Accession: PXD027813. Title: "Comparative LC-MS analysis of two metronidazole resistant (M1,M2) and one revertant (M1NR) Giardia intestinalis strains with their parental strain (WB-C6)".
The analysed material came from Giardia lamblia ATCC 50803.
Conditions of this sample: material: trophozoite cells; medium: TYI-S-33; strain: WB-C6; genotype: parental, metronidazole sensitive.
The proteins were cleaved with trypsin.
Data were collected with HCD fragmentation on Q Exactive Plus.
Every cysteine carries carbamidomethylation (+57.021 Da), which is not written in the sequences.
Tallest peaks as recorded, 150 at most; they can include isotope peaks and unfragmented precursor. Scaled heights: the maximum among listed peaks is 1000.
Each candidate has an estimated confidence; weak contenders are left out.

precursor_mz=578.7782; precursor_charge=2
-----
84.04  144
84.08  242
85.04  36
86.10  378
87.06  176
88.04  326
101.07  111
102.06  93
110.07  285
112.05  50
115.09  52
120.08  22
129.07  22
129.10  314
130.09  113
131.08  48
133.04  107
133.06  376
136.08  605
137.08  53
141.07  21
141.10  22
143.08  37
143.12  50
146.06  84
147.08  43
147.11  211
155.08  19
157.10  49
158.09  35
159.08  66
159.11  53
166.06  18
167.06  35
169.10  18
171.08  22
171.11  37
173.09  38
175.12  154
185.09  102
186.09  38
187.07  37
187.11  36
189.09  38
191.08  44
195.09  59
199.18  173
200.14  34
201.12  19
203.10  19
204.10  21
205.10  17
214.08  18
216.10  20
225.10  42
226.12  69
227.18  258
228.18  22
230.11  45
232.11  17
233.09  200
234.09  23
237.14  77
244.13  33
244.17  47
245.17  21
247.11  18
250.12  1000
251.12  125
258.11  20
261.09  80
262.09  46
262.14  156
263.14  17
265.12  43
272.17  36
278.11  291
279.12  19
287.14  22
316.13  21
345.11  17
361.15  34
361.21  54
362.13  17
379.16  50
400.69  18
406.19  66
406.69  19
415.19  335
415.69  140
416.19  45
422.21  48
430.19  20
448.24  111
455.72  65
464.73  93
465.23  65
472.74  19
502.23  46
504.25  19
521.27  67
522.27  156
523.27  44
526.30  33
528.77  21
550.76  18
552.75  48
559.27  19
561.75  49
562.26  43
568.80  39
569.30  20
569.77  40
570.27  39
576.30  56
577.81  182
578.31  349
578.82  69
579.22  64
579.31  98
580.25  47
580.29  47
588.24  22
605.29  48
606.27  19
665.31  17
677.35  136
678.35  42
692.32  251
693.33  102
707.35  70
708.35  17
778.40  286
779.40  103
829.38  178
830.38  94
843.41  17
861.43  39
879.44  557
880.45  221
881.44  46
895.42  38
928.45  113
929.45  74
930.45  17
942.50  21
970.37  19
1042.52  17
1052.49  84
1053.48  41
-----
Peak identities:
m/z 84.04: immonium Q-NH3
m/z 84.08: immonium K-NH3
m/z 87.06: a1
m/z 88.04: immonium D
m/z 101.07: immonium Q
m/z 129.10: y1-H2O
m/z 130.09: y1-NH3
m/z 136.08: immonium Y
m/z 137.08: immonium Y+i
m/z 147.11: y1
m/z 244.13: y2-H2O
m/z 250.12: a2
m/z 251.12: a2+i
m/z 261.09: b2-NH3
m/z 262.14: y2
m/z 263.14: y2+i
m/z 278.11: b2
m/z 279.12: b2+i
m/z 361.15: b3-H2O
m/z 361.21: y3
m/z 362.13: b3-NH3
m/z 379.16: b3
m/z 448.24: y4
m/z 559.27: y5-NH3
m/z 569.77: p-H2O(2+)
m/z 570.27: p-H2O(2+)+i
m/z 576.30: y5
m/z 677.35: y6
m/z 678.35: y6+i
m/z 778.40: y7
m/z 779.40: y7+i
m/z 861.43: y8-H2O
m/z 879.44: y8
m/z 880.45: y8+i
m/z 895.42: b8
Sequences that fit:
1. NYTTTQSVDK (0.99)
Theoretical neutral mass: 1155.5408 Da; Precursor error: +0.9 ppm; Share of listed intensity explained: 43%; Bond coverage: 8 of 9; Species: Giardia intestinalis; Precursor neutral mass: 1155.542 Da; Order taken from the database: N1-Y2